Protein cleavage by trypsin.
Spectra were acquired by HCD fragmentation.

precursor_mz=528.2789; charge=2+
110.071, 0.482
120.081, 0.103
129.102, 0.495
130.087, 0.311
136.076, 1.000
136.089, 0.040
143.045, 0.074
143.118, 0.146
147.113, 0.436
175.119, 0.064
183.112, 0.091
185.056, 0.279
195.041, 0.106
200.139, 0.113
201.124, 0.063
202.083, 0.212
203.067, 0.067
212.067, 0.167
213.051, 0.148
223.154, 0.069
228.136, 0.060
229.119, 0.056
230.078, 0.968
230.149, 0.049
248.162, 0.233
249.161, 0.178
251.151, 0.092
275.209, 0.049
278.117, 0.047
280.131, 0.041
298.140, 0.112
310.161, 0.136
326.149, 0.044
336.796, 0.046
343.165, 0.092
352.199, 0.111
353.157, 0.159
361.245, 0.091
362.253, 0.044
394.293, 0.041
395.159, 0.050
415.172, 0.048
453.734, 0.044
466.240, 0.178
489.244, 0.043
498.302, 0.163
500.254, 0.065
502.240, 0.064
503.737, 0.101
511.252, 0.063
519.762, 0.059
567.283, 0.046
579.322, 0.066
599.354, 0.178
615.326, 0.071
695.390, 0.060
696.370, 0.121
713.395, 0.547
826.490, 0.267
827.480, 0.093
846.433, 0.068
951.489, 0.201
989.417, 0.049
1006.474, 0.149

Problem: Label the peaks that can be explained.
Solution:
* 110.071 = immonium H
* 129.102 = y1-H2O
* 130.087 = y1-NH3
* 147.113 = y1
* 200.139 = int NI-CO
* 202.083 = a2
* 212.067 = b2-H2O
* 213.051 = b2-NH3
* 223.154 = int HL-CO
* 228.136 = int NI
* 230.078 = b2
* 230.149 = y2-H2O
* 248.162 = y2
* 251.151 = int HL
* 343.165 = b3
* 352.199 = int THL
* 353.157 = int NTH
* 361.245 = y3
* 466.240 = int INTH
* 498.302 = y4
* 519.762 = p-NH3²⁺
* 599.354 = y5
* 695.390 = y6-H2O
* 696.370 = y6-NH3
* 713.395 = y6
* 826.490 = y7

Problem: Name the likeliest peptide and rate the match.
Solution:
1. DNINTHLTK	near certain, 99%

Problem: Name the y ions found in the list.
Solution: y1, y2, y3, y4, y5, y6 and y7.

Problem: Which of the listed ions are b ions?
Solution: b2 and b3.